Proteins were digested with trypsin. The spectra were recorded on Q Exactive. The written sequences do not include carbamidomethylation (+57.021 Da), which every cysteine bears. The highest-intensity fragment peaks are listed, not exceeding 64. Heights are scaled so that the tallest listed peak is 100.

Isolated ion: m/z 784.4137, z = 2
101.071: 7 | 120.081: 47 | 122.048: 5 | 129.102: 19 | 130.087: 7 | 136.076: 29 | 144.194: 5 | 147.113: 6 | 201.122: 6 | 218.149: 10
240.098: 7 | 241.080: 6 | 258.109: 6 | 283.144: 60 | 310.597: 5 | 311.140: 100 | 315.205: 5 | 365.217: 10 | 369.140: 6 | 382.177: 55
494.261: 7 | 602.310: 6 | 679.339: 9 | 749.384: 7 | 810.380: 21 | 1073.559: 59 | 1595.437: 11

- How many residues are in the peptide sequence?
  It contains 14 residues.

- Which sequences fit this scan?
  FYAIPLNEAFSPAK
Certainty: 99%

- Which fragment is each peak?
  311.140 [b2]; 283.144 [a2]; 1073.559 [y10]; 382.177 [b3]; 120.081 [Imm-F]; 136.076 [Imm-Y]; 129.102 [y1-H2O]; 218.149 [y2]; 749.384 [y7]; 130.087 [y1-NH3]; 201.122 [y2-NH3]; 147.113 [y1]; 315.205 [y3]